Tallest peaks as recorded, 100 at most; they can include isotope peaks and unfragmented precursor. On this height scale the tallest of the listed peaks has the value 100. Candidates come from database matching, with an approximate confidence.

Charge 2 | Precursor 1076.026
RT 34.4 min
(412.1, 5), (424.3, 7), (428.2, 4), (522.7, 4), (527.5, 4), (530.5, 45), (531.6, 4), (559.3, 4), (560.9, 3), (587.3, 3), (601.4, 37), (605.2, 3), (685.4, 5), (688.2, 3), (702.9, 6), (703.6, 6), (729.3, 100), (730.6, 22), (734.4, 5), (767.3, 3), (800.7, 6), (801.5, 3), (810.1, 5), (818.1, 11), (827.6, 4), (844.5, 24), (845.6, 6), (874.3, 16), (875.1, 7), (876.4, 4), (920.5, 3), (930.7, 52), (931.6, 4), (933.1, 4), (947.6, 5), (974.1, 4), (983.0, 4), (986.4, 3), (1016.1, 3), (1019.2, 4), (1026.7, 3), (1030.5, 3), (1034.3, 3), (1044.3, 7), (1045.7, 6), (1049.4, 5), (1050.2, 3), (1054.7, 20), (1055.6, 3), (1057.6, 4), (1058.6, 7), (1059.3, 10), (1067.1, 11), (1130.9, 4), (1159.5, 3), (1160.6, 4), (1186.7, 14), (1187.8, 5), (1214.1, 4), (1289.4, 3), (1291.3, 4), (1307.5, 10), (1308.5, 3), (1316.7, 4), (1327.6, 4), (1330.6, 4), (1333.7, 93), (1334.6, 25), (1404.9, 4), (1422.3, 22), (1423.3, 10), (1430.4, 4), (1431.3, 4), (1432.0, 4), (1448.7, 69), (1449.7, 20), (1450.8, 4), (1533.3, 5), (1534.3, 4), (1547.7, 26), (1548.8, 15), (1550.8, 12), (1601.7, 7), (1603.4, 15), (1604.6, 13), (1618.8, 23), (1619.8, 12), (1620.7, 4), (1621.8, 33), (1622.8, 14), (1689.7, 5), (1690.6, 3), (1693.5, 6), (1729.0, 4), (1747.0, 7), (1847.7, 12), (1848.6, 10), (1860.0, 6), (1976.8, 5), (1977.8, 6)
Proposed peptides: {"YQLGAAVDFDNIDKAPEER": 0.99}
Modifications: none; Monoisotopic mass: 2150.0280 Da; Intensity explained: 65%; Source protein: Elongation factor Tu (tuf, A0A136WDQ3); Position in protein: 40-58; Order not shown by the fragments: Y1-Q2, G4-A5, D10-I12, P16-E17
Ion assignments: y4 530.5 | y4 M+1 531.6 | b6-NH3 587.3 | y5 601.4 | b7-H2O 685.4 | y6 729.3 | y7 844.5 | y16^2+ 874.3 | y17^2+ 930.7 | parent-H2O^2+ 1067.1 | y10 1186.7 | y10 M+1 1187.8 | b12 1307.5 | b12 M+1 1308.5 | y11-NH3 1316.7 | y11 1333.7 | y11 M+1 1334.6 | y12 1448.7 | y12 M+1 1449.7 | y13 1547.7 | y13 M+1 1548.8 | b14 1550.8 | y14-NH3 1601.7 | y14 1618.8 | y14 M+1 1619.8 | b15 1621.8 | b15 M+1 1622.8 | b17 1847.7 | b17 M+1 1848.6 | y17 1860.0 | b18 1976.8 | b18 M+1 1977.8

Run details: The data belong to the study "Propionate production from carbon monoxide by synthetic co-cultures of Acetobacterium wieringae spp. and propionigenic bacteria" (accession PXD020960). The study's record names Acetobacterium wieringae and Anaerotignum neopropionicum DSM 3847. Sample details: strain: Acetobacterium wieringae strain JM + Anaerotignum neopropionicum DSM 3847; material: cell pellet; treatment: carbon monoxide with 20 mM acetate; medium: basal medium with 1 mM formate, 0.1 g/L yeast extract, 20 mM acetate, CO/N2/CO2 (50:30:20) headspace; time: day 15; extract: SDS lysate, in-gel trypsin digest; fraction: gel slice 2. Protease used: trypsin. Run on LTQ Orbitrap, fragmented with CID. The fragment scans are low resolution (about ±0.5 m/z).